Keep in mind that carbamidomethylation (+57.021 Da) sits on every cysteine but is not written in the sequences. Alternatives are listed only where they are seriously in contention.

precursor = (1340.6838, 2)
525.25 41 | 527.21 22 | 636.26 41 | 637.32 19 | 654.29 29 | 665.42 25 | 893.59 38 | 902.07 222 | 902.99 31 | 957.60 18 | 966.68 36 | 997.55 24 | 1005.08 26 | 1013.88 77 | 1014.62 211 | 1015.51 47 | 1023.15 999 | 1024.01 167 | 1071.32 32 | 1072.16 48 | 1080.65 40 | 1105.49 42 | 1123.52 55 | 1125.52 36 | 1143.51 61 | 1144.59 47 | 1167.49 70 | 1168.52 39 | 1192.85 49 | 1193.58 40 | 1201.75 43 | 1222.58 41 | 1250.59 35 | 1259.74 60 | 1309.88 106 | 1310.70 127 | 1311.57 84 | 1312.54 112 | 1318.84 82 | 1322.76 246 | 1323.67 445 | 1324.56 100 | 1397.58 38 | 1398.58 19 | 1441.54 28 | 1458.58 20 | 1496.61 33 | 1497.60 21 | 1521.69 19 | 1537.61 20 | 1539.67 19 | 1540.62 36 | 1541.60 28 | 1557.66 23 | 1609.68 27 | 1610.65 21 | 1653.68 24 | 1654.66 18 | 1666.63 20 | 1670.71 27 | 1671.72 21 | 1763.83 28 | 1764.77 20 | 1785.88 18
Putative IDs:
  MFNQDIEK[+4.0251]LVEGEEVVR[+6.0201]ENETR[+6.0201]: secure
Chemical formula: C100[13C]12H178[2H]4N32O41S
Precursor error: +0.6 ppm
Explained intensity: 55%
Bond coverage: 12 of 21
Taxon: Homo sapiens
Measured neutral mass: 2679.353 Da
Order taken from the database: M1-F2, N3-Q4, K8-L9, G12-E13, V15-R17, N19-R22
Ions assigned: 1023.15 is y17++; 1323.67 is a11+; 902.07 is y15++; 1014.62 is y8+; 1312.54 is y11-NH3+; 1143.51 is y9+; 1123.52 is b9+; 1015.51 is y8+ isotope; 1201.75 is y20++; 1105.49 is b9-H2O+; 525.25 is y4+; 1222.58 is b10+; 1080.65 is y18++; 966.68 is y16++; 1125.52 is y9-H2O+; 654.29 is y5+; 665.42 is y11++; 997.55 is y8-NH3+; 1537.61 is b13+; 1666.63 is b14+; 1539.67 is y13-H2O+

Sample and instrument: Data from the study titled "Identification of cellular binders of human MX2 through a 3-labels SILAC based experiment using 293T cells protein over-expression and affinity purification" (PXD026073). Biological source: Homo sapiens. Experimental condition: strain: 293T; material: cell lysate; extract: streptavidin affinity purification. Proteins were cut into peptides with trypsin. Acquisition instrument: LTQ Orbitrap Velos. The fragment scans are low resolution (about ±0.5 m/z).